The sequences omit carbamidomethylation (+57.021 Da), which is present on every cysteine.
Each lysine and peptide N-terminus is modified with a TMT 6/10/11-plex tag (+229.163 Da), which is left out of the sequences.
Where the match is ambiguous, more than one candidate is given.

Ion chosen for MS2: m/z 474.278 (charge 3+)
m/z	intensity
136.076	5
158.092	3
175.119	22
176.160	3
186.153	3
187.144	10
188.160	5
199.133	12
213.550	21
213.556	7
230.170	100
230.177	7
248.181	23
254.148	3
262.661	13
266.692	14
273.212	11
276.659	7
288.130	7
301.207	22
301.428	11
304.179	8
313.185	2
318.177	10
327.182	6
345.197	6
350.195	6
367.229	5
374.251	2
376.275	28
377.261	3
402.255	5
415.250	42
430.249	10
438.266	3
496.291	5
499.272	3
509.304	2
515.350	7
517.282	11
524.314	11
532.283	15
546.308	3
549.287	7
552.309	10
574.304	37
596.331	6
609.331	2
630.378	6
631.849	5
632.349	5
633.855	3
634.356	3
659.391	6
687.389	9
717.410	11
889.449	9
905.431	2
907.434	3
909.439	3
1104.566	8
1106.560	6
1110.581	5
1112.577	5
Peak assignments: 376.275 [y1 +K]; 266.692 [y2²⁺ +R]; 496.291 [y7²⁺]; 301.207 [b1 +A]; 430.249 [b2 +E]; 517.282 [b3 +S]; 574.304 [b4 +G]; 687.389 [b5 +L]; 889.449 [b7 +SD]; 515.350 [y2-NH3]; 630.378 [y3-NH3]; 717.410 [y4-NH3]; 499.272 [b3-H2O]; 273.212 [a1]; 402.255 [a2]; 546.308 [a4]; 659.391 [a5]; 230.170 [tag ion]
Putative peptide: AESGLSDRK (secure, 99%)
Cleavages seen: 7 of 8
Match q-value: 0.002
Source protein: Protein THEM6 (Them6, Q80ZW2)
Residues: 197-205
Protein's organism: Mus musculus
Neutral mass: 1419.812 Da

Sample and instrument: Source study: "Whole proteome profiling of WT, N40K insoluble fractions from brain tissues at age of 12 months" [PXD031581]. The sample was sourced from Mus musculus. The sample: run type: fraction series; material: hippocampus; time: 12 months of age; extract: RIPA-insoluble fraction (8 M urea, 2% SDS); tmt mix: wild type and N40K transgenic; fraction: 34. Enzyme used for proteolysis: trypsin. MS/MS on Q Exactive HF, fragmentation by HCD.